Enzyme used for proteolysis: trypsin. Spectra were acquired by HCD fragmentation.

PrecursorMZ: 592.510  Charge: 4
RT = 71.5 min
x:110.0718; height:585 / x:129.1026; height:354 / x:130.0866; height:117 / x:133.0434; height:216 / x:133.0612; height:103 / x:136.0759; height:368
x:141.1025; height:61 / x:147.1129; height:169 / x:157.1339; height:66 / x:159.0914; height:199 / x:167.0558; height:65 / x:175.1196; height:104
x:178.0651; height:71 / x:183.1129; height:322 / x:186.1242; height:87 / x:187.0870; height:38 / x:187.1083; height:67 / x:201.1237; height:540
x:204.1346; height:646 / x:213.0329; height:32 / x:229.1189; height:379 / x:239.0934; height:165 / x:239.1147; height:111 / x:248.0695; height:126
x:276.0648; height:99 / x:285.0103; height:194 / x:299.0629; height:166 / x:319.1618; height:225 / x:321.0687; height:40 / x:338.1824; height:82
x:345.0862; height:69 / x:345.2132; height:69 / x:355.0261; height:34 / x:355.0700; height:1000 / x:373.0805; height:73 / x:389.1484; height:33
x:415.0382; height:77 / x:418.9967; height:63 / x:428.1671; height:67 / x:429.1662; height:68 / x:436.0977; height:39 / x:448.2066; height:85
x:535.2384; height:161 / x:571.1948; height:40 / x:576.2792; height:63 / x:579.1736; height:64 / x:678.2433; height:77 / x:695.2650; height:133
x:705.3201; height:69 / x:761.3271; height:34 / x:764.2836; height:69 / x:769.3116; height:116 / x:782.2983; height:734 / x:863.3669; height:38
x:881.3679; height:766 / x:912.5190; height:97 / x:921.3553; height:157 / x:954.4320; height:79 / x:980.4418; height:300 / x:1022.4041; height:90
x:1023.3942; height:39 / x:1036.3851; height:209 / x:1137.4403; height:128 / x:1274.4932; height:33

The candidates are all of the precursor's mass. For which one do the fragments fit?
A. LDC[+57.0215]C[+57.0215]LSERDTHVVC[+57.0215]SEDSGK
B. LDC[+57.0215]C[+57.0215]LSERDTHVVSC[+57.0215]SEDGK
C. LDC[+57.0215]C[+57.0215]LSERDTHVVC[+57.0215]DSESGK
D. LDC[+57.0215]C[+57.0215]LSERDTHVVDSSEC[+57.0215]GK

Answer: B

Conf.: good
Interpreted peaks: 147.1129 y1, 204.1346 y2, 319.1618 y3, 448.2066 y4, 535.2384 y5, 695.2650 y6, 782.2983 y7, 881.3679 y8, 980.4418 y9, 229.1189 b2, 389.1484 b3, 129.1026 y1-H2O, 130.0866 y1-NH3, 186.1242 y2-H2O, 187.1083 y2-NH3, 678.2433 y6-NH3, 764.2836 y7-H2O, 863.3669 y8-H2O, 201.1237 a2, 239.1147 internal TH, 248.0695 internal SC[+57.0215], 276.0648 internal DC[+57.0215], 321.0687 internal C[+57.0215]C[+57.0215], 338.1824 internal THV, 436.0977 internal DC[+57.0215]C[+57.0215], 110.0718 immonium H, 133.0434 immonium C(cam)